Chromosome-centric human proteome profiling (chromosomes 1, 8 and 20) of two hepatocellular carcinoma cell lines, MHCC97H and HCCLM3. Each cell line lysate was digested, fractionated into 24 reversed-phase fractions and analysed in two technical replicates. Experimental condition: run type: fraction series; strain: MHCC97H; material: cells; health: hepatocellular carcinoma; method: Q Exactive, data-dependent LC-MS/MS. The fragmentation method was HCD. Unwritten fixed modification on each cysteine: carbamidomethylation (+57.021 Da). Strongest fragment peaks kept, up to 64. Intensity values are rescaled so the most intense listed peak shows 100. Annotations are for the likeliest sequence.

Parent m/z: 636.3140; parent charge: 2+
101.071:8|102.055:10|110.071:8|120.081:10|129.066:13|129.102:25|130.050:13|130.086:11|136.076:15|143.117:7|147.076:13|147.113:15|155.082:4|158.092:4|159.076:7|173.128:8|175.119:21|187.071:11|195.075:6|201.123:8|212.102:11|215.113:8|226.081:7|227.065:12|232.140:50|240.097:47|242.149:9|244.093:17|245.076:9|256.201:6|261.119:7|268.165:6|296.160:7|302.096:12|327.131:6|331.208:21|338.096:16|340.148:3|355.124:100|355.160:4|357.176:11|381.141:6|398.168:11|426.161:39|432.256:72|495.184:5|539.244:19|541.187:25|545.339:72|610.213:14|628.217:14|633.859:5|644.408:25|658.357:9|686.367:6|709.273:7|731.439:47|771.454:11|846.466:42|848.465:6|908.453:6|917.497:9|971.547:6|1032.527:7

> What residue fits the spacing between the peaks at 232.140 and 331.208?
Gap 99.068: valine (V), residue mass 99.068.

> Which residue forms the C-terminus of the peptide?
It is arginine (R).

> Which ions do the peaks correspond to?
175.119 → y1 +R
232.140 → y2 +G
331.208 → y3 +V
432.256 → y4 +T
545.339 → y5 +I
644.408 → y6 +V
731.439 → y7 +S
846.466 → y8 +D
917.497 → y9 +A
1032.527 → y10 +D
240.097 → b2 +[Gln->pyro-Glu]-QQ
355.124 → b3 +D
426.161 → b4 +A
541.187 → b5 +D
628.217 → b6 +S
158.092 → y1-NH3
215.113 → y2-NH3
338.096 → b3-NH3
610.213 → b6-H2O
709.273 → b7-H2O
212.102 → a2
327.131 → a3
398.168 → a4
159.076 → DA-CO internal
173.128 → TV-CO internal
187.071 → DA internal
201.123 → TV internal
244.093 → QD internal
302.096 → DAD internal
101.071 → Q immonium

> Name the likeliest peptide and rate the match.
[Gln->pyro-Glu]-QQDADSVITVGR
Assignment confidence: 0.99